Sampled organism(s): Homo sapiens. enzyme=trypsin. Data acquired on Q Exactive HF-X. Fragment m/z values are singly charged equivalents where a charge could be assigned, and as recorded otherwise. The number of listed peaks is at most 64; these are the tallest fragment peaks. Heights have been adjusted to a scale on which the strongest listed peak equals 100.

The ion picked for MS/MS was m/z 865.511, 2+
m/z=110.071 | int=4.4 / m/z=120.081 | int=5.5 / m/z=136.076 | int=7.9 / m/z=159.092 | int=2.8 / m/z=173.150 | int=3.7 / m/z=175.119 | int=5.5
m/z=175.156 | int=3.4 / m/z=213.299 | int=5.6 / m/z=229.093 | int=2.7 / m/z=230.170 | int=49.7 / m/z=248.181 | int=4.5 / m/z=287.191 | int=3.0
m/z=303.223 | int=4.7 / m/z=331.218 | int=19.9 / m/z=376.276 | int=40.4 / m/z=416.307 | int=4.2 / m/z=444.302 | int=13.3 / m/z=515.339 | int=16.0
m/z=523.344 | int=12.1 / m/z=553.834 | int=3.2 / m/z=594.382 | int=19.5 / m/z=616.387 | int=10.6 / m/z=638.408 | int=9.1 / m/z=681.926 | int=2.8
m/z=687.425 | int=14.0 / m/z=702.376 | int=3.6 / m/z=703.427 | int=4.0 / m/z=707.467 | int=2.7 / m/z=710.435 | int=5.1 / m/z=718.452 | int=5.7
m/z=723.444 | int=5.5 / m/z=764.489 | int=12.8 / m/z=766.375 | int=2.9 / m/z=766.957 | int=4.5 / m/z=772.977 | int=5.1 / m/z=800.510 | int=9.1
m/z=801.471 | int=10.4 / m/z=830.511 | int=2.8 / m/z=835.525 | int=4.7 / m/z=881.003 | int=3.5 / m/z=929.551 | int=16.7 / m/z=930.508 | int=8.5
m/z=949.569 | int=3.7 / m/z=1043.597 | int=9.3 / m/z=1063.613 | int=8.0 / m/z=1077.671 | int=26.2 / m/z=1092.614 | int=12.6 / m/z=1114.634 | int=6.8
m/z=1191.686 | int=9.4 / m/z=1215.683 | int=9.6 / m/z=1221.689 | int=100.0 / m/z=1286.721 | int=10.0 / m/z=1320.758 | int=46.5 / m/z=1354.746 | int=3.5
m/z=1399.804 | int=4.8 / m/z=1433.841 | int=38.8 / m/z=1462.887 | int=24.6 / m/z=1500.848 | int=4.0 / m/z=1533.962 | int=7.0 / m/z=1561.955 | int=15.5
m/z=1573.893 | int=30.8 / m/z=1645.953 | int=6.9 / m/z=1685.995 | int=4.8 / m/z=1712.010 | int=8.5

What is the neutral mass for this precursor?
Neutral mass = 2 × (m/z − 1.00728) = 1729.007 Da.

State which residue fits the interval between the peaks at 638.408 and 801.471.
Between the peaks lies a gap of 163.063, matching tyrosine (Y), for which the residue mass is 163.063.

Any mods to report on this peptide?
Yes, it has a TMT 6/10/11-plex tag on the N-terminus and a TMT 6/10/11-plex tag on K11.

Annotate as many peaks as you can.
376.276 -> y1 +K[TMT6plex]; 638.408 -> y3 +VY; 801.471 -> y4 +Y; 930.508 -> y5 +E; 1043.597 -> y6 +L; 1114.634 -> y7 +A; 1215.683 -> y8 +T; 1286.721 -> y9 +A; 1399.804 -> y10 +I; 331.218 -> b1 +[TMT6plex]-T; 444.302 -> b2 +I; 515.339 -> b3 +A; 616.387 -> b4 +T; 687.425 -> b5 +A; 800.510 -> b6 +L; 929.551 -> b7 +E; 1092.614 -> b8 +Y; 1191.686 -> b9 +V; 1354.746 -> b10 +Y; 303.223 -> a1; 416.307 -> a2; 136.076 -> Imm-Y; 230.170 -> intact tag

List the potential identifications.
  [TMT6plex]-TIATALEYVYK[TMT6plex], near certain, 99%